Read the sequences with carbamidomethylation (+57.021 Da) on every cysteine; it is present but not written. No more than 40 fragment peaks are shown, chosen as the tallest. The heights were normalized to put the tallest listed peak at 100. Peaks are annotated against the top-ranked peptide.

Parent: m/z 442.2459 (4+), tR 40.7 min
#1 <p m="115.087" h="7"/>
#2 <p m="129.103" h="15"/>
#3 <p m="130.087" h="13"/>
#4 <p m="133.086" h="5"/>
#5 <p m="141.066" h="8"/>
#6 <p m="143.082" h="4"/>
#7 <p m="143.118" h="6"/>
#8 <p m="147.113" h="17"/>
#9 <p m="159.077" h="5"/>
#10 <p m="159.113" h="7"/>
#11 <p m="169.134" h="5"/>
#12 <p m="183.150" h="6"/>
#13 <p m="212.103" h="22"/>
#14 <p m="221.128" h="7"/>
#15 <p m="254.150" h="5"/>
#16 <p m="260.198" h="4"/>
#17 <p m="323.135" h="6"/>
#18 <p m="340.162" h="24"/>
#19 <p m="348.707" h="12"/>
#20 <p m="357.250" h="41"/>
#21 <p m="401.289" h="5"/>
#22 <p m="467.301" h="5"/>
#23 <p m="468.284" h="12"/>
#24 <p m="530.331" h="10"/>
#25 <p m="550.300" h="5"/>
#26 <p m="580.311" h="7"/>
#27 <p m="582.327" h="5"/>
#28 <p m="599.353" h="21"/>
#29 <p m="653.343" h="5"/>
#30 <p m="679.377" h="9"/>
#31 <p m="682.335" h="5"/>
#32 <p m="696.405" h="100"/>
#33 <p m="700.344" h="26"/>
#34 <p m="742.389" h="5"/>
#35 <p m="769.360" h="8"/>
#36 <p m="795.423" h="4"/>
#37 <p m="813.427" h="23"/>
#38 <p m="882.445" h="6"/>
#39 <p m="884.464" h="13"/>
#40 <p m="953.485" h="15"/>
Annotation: 147.11 is y(1), 260.20 is y(2), 357.25 is y(3), 599.35 is y(5), 696.41 is y(6), 348.71 is y(6)^2, 143.08 is b(2), 700.34 is b(7), 813.43 is b(8), 884.46 is b(9), 129.10 is y(1)-H2O, 130.09 is y(1)-NH3, 467.30 is y(4)-H2O, 468.28 is y(4)-NH3, 582.33 is y(5)-NH3, 679.38 is y(6)-NH3, 682.34 is b(7)-H2O, 795.42 is b(8)-H2O, 953.49 is b(10)-H2O, 115.09 is a(2), 141.07 is internal AS-H2O, 159.08 is internal AS, 212.10 is internal PN, 340.16 is internal PNQ, 550.30 is internal PNQPL
Matches:
#1 AAVHTYGIASVPNQPLK | very high, 99%
Calculated mass: 1764.9523 Da | Error: +1.3 ppm | Matched intensity: 82% | Protein match: Probable ATP-dependent RNA helicase DDX20 (DDX20, Q9UHI6) | Species: Homo sapiens

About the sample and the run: Species: Homo sapiens. The enzyme used for digestion was trypsin. Fragmentation was done with HCD.